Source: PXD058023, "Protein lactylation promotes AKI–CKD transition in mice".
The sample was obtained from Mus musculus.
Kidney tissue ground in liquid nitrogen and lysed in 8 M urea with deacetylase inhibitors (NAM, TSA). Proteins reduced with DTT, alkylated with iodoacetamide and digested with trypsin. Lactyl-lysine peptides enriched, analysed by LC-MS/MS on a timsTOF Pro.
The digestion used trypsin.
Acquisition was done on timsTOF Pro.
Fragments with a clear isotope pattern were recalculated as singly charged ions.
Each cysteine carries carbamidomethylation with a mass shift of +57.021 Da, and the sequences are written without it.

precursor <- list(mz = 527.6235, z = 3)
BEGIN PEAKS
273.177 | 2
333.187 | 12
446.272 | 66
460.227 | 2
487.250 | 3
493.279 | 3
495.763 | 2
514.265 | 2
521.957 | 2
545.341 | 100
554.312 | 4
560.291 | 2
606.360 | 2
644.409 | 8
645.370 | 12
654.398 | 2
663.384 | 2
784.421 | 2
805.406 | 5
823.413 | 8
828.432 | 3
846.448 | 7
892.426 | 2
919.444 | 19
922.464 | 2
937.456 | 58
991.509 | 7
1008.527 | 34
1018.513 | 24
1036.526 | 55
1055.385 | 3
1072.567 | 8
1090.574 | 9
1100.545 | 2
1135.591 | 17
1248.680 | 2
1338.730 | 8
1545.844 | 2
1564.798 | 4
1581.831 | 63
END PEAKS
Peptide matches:
- ELLHLGCNVVIASR	99%
Chemical formula: C68H117N21O20S
Error: -1.1 ppm
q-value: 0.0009
Observed mass: 1579.849 Da
Order not shown by the fragments: E1-L2, L3-H4, A12-R14
Labelled peaks:
333.187: y3
446.272: y4
545.341: y5
273.177: y5(2+)
644.409: y6
1338.730: y12
493.279: b4
606.360: b5
663.384: b6
823.413: b7
937.456: b8
1036.526: b9
1135.591: b10
1248.680: b11
645.370: b6-H2O
805.406: b7-H2O
919.444: b8-H2O
460.227: b8-H2O(2+)
1018.513: b9-H2O
1008.527: a9